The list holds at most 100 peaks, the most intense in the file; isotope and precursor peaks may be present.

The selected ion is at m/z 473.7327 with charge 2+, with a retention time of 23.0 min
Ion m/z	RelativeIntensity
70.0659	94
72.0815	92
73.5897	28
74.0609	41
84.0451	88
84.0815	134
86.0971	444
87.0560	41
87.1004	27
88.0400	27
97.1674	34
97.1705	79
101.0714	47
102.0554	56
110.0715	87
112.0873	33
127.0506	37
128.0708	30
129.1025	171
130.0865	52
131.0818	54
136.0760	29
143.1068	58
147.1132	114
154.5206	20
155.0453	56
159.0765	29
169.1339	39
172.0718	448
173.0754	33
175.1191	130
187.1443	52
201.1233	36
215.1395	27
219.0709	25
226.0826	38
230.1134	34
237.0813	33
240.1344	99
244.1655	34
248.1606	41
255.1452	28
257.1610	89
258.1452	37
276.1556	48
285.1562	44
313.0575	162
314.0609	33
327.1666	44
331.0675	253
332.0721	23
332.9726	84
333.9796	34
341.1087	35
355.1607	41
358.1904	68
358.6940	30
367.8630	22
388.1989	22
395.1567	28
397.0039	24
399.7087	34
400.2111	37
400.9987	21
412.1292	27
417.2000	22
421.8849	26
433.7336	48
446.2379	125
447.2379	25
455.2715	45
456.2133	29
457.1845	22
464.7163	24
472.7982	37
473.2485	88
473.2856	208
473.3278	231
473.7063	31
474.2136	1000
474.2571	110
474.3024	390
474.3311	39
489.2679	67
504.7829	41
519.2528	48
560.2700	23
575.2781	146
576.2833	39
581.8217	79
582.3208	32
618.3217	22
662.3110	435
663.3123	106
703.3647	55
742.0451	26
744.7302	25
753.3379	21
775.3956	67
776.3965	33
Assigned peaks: y1 +R = 175.1191, y4 +SSP = 446.2379, y5 +E = 575.2781, y6 +S = 662.3110, y7 +I = 775.3956, y7++ = 388.1989, b2 +GN = 172.0718, b3 +I = 285.1562, y2-NH3 = 255.1452, b2-NH3 = 155.0453, b4-NH3 = 355.1607, a3 = 257.1610, internal ISES = 417.2000, Imm-P = 70.0659, Imm-E-H2O = 84.0451, Imm-L/I = 86.0971, Imm-N = 87.0560, Imm-E = 102.0554, Imm-R-NH3 = 112.0873, Imm-L/I iso1 = 87.1004, b2 iso1 = 173.0754, y4 iso1 = 447.2379, y5 iso1 = 576.2833, y6 iso1 = 663.3123, y7 iso1 = 776.3965
Sequence: GNISESSPR - confident
Mods: none
Formula: C37H63N13O16
Mass error: -0.8 ppm
Intensity explained: 33%
Bond coverage: 5 of 8
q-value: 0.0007
Precursor neutral mass: 945.451 Da
Order not shown by the fragments: G1-N2, S6-P8

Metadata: The biological material was derived from Drosophila melanogaster. The sample: strain: S2R+; material: cells; genotype: control knockdown (lacZ dsRNA). The protein sample was treated with trypsin for digestion. The measurements used Q Exactive Plus as the mass spectrometer and HCD for fragmentation.